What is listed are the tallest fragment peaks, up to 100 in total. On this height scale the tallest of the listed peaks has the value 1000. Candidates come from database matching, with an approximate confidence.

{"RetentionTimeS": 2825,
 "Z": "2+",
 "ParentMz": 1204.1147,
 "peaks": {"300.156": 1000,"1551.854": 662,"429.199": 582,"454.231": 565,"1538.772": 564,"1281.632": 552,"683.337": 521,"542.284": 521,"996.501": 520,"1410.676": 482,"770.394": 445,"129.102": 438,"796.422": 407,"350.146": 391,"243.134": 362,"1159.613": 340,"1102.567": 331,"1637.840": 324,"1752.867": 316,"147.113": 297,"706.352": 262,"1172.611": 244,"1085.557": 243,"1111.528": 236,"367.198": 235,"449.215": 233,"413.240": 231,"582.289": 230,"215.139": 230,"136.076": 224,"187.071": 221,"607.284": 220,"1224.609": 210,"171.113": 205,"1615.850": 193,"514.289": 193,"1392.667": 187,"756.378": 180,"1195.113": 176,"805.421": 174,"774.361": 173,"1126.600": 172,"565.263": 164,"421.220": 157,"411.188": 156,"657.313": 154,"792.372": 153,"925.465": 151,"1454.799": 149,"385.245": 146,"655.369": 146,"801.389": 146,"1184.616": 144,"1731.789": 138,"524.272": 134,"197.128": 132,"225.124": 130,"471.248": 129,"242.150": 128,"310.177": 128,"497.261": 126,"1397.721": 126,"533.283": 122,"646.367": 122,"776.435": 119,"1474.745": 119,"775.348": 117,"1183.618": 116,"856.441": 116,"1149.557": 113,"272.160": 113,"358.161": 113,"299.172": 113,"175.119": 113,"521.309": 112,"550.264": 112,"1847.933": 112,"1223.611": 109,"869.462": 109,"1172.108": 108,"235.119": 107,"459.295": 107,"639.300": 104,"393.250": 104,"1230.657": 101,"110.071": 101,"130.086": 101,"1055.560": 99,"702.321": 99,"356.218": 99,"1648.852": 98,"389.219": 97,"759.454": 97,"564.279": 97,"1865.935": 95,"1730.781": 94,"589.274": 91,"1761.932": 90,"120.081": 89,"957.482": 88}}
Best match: IGELEIDVKEGLDAELTQSGYK
Certainty: near certain
PTMs: none; Formula: C105H171N25O39; Calculated monoisotopic mass: 2406.2166 Da; Observed mass: 2406.215 Da; Order taken from the database: I1-G2
Annotation: 147.113 is y1 | 310.177 is y2 | 367.198 is y3 | 454.231 is y4 | 582.289 is y5 | 683.337 is y6 | 796.422 is y7 | 925.465 is y8 | 996.501 is y9 | 1111.528 is y10 | 1224.609 is y11 | 1281.632 is y12 | 1410.676 is y13 | 1538.772 is y14 | 1637.840 is y15 | 1752.867 is y16 | 1865.935 is y17 | 171.113 is b2 | 300.156 is b3 | 413.240 is b4 | 542.284 is b5 | 655.369 is b6 | 770.394 is b7 | 869.462 is b8 | 1126.600 is b10 | 1183.618 is b11 | 129.102 is y1-H2O | 130.086 is y1-NH3 | 564.279 is y5-H2O | 565.263 is y5-NH3 | 1392.667 is y13-H2O | 1847.933 is y17-H2O | 524.272 is b5-H2O | 272.160 is a3 | 385.245 is a4 | 514.289 is a5 | 1195.113 is precursor-H2O++ | 187.071 is GE internal | 197.128 is LT-H2O internal | 215.139 is LT internal | 225.124 is EL-H2O internal | 243.134 is EL internal | 356.218 is LEI internal | 358.161 is EID internal | 429.199 is GELE internal | 471.248 is LEID internal | 136.076 is immonium Y | 1184.616 is b11 isotope

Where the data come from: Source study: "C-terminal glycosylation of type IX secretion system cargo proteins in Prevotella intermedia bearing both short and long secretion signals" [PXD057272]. Organism: Prevotella intermedia ATCC 25611 = DSM 20706. Experimental condition: strain: ATCC 25611; medium: brain-heart infusion and tryptic soy broth with hemin, vitamin K and cysteine; time: 24 h growth. Digest: trypsin. Mass spectrometer used: Orbitrap Fusion Lumos.